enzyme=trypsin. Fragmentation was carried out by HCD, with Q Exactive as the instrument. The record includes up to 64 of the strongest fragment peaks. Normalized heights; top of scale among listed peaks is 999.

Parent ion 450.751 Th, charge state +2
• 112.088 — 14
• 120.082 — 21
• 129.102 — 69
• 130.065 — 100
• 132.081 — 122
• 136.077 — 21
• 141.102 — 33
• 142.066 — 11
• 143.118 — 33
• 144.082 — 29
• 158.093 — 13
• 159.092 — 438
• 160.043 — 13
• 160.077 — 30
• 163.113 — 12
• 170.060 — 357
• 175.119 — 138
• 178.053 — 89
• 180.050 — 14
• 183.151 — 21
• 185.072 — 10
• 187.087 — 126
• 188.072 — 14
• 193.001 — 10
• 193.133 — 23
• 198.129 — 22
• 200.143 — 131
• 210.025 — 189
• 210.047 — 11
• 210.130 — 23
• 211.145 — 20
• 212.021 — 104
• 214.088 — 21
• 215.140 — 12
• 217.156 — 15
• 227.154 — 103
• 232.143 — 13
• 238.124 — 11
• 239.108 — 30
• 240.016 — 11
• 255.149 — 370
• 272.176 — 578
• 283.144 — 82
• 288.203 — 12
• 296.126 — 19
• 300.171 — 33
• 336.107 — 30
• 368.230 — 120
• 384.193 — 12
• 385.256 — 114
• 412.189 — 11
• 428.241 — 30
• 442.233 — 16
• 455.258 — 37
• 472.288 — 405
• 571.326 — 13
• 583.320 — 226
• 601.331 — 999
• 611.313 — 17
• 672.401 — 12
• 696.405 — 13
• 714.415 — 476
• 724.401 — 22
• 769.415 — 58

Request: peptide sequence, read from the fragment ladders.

At charge 2+, a precursor m/z of 450.751 gives a neutral mass of 899.487 Da.

Reading from the C-terminal end, the y series starts at water plus a proton (19.018):
y1 175.119: +156.101 = R
y2 288.203: +113.084 = L/I
y3 385.256: +97.053 = P
y4 472.288: +87.032 = S
y5 601.331: +129.043 = E
y6 714.415: +113.084 = L/I
MH+ exceeds the last y ion by 186.08, corresponding to W

matched_peptide = WIESPLR; calculated_mass = 899.487 Da. The mass differences alone cannot distinguish L from I.

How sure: 99%
Identified fragments: 175.119 (y1 +R); 288.203 (y2 +L); 385.256 (y3 +P); 472.288 (y4 +S); 601.331 (y5 +E); 714.415 (y6 +I); 300.171 (b2 +WI); 158.093 (y1-NH3); 368.230 (y3-NH3); 455.258 (y4-NH3); 583.320 (y5-H2O); 696.405 (y6-H2O); 272.176 (a2); 442.233 (p-NH3(2+)); 183.151 (internal PL-CO); 211.145 (internal PL); 112.088 (imm. R-NH3); 159.092 (imm. W)